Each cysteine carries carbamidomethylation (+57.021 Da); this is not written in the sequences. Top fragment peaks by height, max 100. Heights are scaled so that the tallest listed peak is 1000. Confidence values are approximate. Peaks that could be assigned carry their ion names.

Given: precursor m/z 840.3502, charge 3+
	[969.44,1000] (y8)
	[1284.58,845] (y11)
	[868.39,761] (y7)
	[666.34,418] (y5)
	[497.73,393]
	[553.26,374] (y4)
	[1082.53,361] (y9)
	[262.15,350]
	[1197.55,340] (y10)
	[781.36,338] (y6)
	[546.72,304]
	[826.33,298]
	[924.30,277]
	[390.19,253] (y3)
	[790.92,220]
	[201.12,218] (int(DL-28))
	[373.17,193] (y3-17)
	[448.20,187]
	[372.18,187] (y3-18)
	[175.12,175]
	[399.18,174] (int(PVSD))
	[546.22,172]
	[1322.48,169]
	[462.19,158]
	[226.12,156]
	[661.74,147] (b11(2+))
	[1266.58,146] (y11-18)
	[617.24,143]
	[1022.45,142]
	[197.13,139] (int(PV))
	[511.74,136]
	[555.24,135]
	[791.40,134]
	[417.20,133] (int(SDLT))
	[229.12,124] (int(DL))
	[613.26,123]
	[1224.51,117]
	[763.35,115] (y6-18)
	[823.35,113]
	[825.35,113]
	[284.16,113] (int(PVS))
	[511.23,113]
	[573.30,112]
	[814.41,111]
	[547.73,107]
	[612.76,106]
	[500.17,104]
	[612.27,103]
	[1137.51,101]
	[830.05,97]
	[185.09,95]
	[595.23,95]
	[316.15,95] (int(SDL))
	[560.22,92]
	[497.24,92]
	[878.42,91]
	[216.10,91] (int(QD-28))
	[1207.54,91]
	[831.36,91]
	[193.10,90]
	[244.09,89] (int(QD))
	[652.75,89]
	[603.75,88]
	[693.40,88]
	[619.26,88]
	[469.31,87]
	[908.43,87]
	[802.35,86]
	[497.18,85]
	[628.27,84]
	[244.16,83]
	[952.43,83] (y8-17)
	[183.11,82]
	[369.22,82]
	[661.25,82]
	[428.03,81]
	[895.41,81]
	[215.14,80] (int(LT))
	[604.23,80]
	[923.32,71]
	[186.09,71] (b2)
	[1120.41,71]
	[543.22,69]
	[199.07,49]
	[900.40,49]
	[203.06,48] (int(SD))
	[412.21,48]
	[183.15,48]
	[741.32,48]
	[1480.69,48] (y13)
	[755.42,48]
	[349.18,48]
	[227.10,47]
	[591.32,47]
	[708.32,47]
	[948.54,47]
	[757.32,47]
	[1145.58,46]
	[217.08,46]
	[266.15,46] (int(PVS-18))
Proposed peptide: QGFS[+79.9663]DKES[+79.9663]PVSDLTSDLYQDK
Confidence: 98%
Theoretical neutral mass: 2518.0190 Da | Bond coverage: 11 of 20 | From protein: Microtubule-associated protein 1B (Map1b, P15205) | Protein positions: 1429-1449 | Order not fixed by the main ion series: Q1-G2, F3-S8, P9-V10, Q19-K21

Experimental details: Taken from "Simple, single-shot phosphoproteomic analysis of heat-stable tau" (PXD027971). The study covers Macaca mulatta and Rattus norvegicus. The peptides come from proteins digested with trypsin. The mass spectrometer was Q Exactive.